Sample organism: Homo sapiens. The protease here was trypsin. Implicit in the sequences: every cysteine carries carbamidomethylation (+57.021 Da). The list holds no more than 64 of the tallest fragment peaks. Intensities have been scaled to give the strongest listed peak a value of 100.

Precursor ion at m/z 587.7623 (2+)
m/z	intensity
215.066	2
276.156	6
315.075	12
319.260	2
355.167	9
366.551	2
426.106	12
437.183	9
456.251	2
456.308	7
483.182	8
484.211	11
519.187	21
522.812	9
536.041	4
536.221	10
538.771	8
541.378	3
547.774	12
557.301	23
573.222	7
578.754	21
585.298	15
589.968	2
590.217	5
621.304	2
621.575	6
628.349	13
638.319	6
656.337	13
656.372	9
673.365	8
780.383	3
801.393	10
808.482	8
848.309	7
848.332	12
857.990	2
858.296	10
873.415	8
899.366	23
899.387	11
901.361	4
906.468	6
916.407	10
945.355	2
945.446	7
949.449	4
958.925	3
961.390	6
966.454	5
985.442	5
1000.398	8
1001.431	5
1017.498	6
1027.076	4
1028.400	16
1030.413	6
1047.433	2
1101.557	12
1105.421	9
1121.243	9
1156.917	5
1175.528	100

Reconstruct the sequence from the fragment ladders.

The precursor at m/z 587.7623, charge 2+, has a neutral mass of 1173.510 Da.

In the y series, reading runs from the C-terminus and begins at water plus a proton (19.018):
y2 276.156: +257.138 = perhaps E + K, or R + T (order unknown)
y3 519.187: +243.031 = Y(+79.97)
y4 590.217: +71.030 = A
y6 848.309: +258.092 = a mass that would fit E + E
y7 961.390: +113.081 = L/I
Final y -> MH+: 213.13 = perhaps G + R, or N + V (order unknown)

b fragments, read from the N-terminus, starting with one proton (1.007):
b? 456.251: +455.244 = an unread stretch
b? 585.298: +129.047 = E
b? 656.337: +71.039 = A
b? 899.366: +243.029 = Y(+79.97)
b? 1028.400: +129.034 = E
Beyond the last b ion, up to the whole peptide (MH+, less water): 128.11 = K

From b 456.251, y 848.309 and the neutral mass: 129.04 = E

From these steps alone: (213.13 Da)LEEAY(ph)EK. Any L could be I.

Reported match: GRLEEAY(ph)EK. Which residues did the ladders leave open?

The gap of 213.13 is GR, calculated 213.123.
Peptide mass: 1173.507 Da (calculated).

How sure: 0.99
Identified fragments:
a5: 557.301
b7: 899.366
y3: 519.187
precursor-H2O^2: 578.754
b8: 1028.400
b5: 585.298
b6: 656.337
precursor-H3PO4^2: 538.771
y6: 848.309
b6-H2O: 638.319
y7: 961.390
y2: 276.156
y4: 590.217
b4: 456.251